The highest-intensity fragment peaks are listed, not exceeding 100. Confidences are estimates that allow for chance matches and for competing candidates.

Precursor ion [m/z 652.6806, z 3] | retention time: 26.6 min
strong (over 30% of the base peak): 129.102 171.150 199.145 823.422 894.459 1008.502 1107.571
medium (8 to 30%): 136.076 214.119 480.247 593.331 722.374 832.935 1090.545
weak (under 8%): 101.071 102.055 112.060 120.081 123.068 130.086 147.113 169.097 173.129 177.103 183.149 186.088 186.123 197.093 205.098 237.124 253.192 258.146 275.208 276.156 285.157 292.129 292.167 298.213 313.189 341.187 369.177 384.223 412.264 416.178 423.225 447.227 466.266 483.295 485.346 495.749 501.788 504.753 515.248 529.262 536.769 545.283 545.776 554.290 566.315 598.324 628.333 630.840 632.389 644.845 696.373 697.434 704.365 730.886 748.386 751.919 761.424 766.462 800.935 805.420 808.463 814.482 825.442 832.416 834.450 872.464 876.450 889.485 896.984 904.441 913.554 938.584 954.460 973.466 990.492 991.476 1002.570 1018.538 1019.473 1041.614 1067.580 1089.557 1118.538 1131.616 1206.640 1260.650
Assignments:
y1	147.11
y2	275.21
y4	485.35
y5	632.39
y6	761.42
y7	889.49
y8	1002.57
y8++	501.79
y9	1131.62
y9++	566.32
y10	1260.65
y12++	730.89
y14++	832.94
y15++	896.98
y15+++	598.32
b2	292.17
b6	696.37
b8	954.46
y1-H2O	129.10
y1-NH3	130.09
y7-NH3	872.46
y12-NH3++	722.37
y14-CH4SO++	800.94
b14-H2O++	832.42
imm Q	101.07
imm E	102.06
imm F	120.08
imm Y	136.08
First choice: YKGFSLEELQEM[Oxidation]PIKK - 0.90
Modifications: oxidation on M12 | Molecular formula: C89H142N20O27S | Precursor error: +6.4 ppm | Bonds covered: 12 of 15 | Species: Methanococcus maripaludis | Neutral mass: 1955.020 Da | Residues the ladder does not order: G3-F4, S5-L6, P13-I14
Looks chimeric with: VVVNATEIGFEK (2+), giving b2 199.15, y2 276.16, b3 298.21, y3 423.23, y4 480.25, b5 483.30, y5 593.33, y7 823.42, y8 894.46, y9 1008.50, y10 1107.57, y11 1206.64

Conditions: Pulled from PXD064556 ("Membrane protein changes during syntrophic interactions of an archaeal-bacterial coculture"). The study's record names Nitratidesulfovibrio vulgaris str. Hildenborough and Methanococcus maripaludis S2. Sample conditions: treatment: monoculture; material: whole cells; medium: CCMA medium, anaerobic, 37 °C; time: stationary phase. Peptides were generated by digestion with trypsin. Data were collected with HCD fragmentation on Orbitrap Exploris 480.